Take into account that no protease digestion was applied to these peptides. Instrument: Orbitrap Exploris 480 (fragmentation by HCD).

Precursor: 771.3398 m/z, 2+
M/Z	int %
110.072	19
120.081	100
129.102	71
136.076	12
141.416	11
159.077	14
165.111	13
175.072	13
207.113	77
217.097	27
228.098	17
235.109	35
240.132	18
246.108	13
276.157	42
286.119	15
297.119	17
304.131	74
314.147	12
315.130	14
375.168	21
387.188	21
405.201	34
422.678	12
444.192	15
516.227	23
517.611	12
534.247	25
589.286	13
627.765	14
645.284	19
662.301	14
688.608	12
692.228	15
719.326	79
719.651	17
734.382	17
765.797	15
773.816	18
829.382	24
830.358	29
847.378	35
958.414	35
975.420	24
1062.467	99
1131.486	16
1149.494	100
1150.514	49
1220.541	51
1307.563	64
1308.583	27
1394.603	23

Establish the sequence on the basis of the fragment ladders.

Neutral mass 1540.665 Da (precursor m/z 771.3398, 2+).

Here is the y series, read from the C-terminus and starting from water plus a proton (19.018):
y2 276.157: +257.139 = a mass that would fit E + K, or R + T
y3 405.201: +129.044 = E
y4 534.247: +129.046 = E
y5 662.301: +128.054 = Q
y6 719.326: +57.025 = G
y7 847.378: +128.052 = Q
y8 975.420: +128.042 = Q
y9 1062.467: +87.047 = S
y10 1149.494: +87.027 = S
y11 1220.541: +71.047 = A
y12 1307.563: +87.022 = S
From the last y ion up to MH+: 234.11 = a mass that would fit A + Y, or F + S, or H + P

b ladder (N-terminus first), start = proton (1.007):
b2 235.109: +234.102 = a mass that would fit A + Y, or F + S, or H + P
b 1394.603: +1159.494 = a gap, not read here
Mass difference, last b ion to MH+ minus H2O: 129.06 = E

Across the two ladders, b 1394.603 to the complement of y 276.157: 128.08 = K

That gives (234.102 Da)SASSQQGQEEKE; these steps do not settle the rest.

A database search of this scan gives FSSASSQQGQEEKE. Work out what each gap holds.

FS accounts for the 234.102 gap (calc. 234.100).
Whole peptide: calculated 1540.664 Da, measured 1540.665.

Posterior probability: 99%
Fragment annotation:
  276.16 y2
  405.20 y3
  534.25 y4
  662.30 y5
  719.33 y6
  847.38 y7
  975.42 y8
  1062.47 y9
  1149.49 y10
  1220.54 y11
  1307.56 y12
  235.11 b2
  1394.60 b13
  387.19 y3-18
  516.23 y4-18
  645.28 y5-17
  829.38 y7-18
  830.36 y7-17
  958.41 y8-17
  1131.49 y10-18
  217.10 b2-18
  304.13 b3-18
  375.17 b4-18
  207.11 a2
  159.08 int(SA)
  175.07 int(SS)
  228.10 int(SSA-18)
  246.11 int(SSA)
  297.12 int(GQE-18)
  314.15 int(QQG)
  315.13 int(GQE)
  120.08 immonium F